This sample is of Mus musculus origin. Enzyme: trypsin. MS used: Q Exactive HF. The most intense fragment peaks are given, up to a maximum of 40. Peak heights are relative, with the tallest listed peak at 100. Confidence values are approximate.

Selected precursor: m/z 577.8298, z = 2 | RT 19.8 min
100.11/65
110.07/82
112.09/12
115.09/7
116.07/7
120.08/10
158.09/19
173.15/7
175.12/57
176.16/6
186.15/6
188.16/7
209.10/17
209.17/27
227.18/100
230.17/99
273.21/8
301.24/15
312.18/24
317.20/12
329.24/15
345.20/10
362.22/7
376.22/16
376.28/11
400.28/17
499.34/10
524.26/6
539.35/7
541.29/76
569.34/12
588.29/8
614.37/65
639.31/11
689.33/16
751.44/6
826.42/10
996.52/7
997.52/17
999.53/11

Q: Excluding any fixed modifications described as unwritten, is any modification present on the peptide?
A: Yes. Mods: a TMT 6/10/11-plex tag on the N-terminus.

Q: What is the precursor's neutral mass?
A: 1153.645 Da, calculated as (m/z − 1.00728) × 2.

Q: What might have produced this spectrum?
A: (tmt)-VAVDHATGR
Estimated confidence: very strong, 99%
Close rivals: none

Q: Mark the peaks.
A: 230.17: whole tag, 110.07: imm H, 541.29: y5, 614.37: b4, 175.12: y1, 158.09: y1-NH3, 400.28: b2, 209.10: int. HA, 376.22: b5^2+, 301.24: a1, 329.24: b1, 112.09: imm R-NH3, 499.34: b3, 826.42: y8, 751.44: b5, 524.26: y5-NH3